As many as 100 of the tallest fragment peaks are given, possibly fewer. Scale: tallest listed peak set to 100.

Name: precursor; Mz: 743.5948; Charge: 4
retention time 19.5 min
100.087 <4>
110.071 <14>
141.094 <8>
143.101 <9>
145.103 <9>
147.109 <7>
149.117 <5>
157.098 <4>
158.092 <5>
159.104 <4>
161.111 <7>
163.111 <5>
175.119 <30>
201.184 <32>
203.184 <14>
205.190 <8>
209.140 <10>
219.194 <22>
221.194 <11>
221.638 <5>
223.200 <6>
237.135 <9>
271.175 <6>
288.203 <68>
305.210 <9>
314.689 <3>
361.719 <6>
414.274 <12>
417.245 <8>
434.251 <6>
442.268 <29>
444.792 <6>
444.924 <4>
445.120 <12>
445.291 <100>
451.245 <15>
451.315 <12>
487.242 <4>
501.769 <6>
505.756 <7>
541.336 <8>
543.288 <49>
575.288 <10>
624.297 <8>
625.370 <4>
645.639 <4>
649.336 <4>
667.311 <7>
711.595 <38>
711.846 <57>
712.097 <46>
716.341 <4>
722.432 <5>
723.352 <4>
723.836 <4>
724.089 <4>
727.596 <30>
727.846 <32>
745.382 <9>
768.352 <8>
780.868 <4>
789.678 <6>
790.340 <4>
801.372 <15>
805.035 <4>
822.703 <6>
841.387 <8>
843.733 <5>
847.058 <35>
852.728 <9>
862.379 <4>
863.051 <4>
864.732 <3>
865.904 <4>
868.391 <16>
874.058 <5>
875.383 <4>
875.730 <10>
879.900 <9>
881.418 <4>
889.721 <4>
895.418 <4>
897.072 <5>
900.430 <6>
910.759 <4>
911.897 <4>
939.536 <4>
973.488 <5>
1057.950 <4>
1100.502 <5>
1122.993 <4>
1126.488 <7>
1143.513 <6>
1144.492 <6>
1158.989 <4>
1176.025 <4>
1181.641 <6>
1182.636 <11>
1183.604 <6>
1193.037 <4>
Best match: (+304.21)-HVSSEEAM(+15.99)REC(+57.02)ADM(+15.99)TRAQEELR
Confidence: very strong
PTMs: an iTRAQ 8-plex tag on the N-terminus, oxidation on M8, carbamidomethylation on C11 and oxidation on M14
Chemical formula: C110[13C]7H195N38[15N]O45S3
Calculated monoisotopic mass: 2970.3537 Da
Cleavages seen: 11 of 21
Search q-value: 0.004
Annotation: y1 at 175.119, y2 at 288.203, y3 at 417.245, y6 at 745.382, y7^2+ at 451.245, y8^2+ at 501.769, y9^2+ at 575.288, b1 at 442.268, b1^2+ at 221.638, b2 at 541.336, b2^2+ at 271.175, b3^2+ at 314.689, b6 at 973.488, b6^2+ at 487.242, b13^2+ at 911.897, y1-NH3 at 158.092, y9-CH4SO^2+ at 543.288, a1 at 414.274, p-CH4SO^4+ at 727.596, Imm-H at 110.071, cleaved tag at 305.210, p-CH4SO^4+ iso1 at 727.846

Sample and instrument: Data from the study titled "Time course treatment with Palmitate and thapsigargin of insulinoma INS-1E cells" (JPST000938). The sample was obtained from Rattus rattus. Digestion protease: trypsin. Recorded with HCD fragmentation (instrument: LTQ Orbitrap Velos).